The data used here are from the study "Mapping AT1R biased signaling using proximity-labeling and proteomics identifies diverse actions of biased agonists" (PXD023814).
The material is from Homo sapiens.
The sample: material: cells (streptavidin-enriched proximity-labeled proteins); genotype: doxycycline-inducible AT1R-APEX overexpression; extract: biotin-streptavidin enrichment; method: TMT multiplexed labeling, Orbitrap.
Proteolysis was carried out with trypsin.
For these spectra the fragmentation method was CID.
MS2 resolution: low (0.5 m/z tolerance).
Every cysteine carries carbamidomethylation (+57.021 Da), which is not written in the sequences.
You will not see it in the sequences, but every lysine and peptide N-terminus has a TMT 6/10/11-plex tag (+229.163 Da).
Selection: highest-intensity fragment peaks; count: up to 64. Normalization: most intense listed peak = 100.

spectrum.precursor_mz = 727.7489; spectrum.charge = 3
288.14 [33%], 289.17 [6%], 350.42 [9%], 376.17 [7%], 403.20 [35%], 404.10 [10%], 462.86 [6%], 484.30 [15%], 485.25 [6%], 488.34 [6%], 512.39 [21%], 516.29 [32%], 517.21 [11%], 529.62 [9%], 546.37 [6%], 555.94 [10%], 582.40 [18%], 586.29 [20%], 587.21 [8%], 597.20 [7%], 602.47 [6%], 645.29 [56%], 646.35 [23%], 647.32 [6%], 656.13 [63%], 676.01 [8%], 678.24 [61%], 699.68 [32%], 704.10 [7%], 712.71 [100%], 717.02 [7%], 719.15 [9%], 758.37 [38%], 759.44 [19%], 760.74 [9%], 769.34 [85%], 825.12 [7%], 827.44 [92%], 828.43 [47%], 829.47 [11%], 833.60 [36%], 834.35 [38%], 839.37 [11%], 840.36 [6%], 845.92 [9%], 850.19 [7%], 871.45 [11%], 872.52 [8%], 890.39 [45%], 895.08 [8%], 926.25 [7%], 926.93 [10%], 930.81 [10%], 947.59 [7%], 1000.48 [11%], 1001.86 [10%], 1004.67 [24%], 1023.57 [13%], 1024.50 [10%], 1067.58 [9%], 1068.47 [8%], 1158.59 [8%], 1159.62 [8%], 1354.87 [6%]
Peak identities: 288.14 y2; 403.20 y3; 516.29 y4; 645.29 y5; 758.37 y6; 871.45 y7; 1000.48 y8; 1158.59 y10; 1354.87 y12; 678.24 y12++; 586.29 b3; 350.42 b4++; 827.44 b5; 462.86 b6++; 1023.57 b7; 512.39 b7++; 555.94 b8++; 656.13 b10++; 712.71 b11++; 769.34 b12++; 833.60 b13++; 890.39 b14++; 947.59 b15++; 582.40 b9-H2O++; 404.10 y3 M+1; 517.21 y4 M+1; 587.21 b3 M+1; 646.35 y5 M+1; 759.44 y6 M+1; 828.43 b5 M+1; 872.52 y7 M+1; 1024.50 b7 M+1
Top candidate: EQVLQPVSAELLELDIR (confidence 99%)
Mods: only the fixed ones; Calculated monoisotopic mass: 2180.2255 Da; Backbone bonds with an ion: 13 of 16; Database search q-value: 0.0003; Protein match: Guanine nucleotide-binding protein-like 1 (GNL1, P36915); Position in protein: 102-118; Organism: Homo sapiens; Precursor neutral mass: 2180.225 Da; Order not shown by the fragments: E1-V3, I16-R17